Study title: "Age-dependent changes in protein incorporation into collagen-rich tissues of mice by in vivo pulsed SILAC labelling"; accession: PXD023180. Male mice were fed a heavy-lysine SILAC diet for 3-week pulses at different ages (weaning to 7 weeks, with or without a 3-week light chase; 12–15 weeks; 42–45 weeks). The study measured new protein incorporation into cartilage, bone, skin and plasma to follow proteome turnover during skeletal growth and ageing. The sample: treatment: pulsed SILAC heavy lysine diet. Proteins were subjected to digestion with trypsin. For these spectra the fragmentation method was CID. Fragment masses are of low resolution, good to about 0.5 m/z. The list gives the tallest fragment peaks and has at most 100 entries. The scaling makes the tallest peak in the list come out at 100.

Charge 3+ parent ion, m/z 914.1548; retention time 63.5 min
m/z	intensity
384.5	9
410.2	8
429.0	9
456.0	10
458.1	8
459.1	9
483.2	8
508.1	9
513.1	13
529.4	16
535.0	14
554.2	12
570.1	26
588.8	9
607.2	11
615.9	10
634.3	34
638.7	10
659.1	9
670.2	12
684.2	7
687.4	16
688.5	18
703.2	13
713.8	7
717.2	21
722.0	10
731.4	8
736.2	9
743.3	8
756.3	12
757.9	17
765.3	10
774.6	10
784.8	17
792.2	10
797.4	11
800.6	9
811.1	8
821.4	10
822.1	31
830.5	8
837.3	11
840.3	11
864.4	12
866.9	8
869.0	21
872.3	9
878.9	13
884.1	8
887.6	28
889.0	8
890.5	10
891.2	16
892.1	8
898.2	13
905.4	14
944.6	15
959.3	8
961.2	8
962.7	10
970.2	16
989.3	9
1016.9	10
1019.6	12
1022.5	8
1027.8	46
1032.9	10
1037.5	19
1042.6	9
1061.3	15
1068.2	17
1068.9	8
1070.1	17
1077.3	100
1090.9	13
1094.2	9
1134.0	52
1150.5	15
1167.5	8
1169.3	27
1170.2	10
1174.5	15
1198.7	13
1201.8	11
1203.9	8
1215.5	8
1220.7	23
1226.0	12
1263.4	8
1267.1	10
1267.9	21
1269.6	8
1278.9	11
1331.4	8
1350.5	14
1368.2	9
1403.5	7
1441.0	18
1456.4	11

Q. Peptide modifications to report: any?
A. Yes. Modification(s): carbamidomethylation on C3, a heavy SILAC label on K22 and a heavy SILAC label on K26.

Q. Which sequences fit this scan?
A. GGC[Carbamidomethyl]EAIVDTGTSLLVGPVEEVK[Label:13C(6)]ELQK[Label:13C(6)]
Confidence: almost certain

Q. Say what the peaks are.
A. y11++ at 634.3; y12++ at 684.2; b7 at 687.4; y13-H2O++ at 731.4; y14++ at 797.4; y16++ at 891.2; y18++ at 970.2; y19++ at 1027.8; b21++ at 1042.6; y20++ at 1077.3; y21++ at 1134.0; y22++ at 1169.3; y11 at 1267.9

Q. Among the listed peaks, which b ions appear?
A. b7 and b21.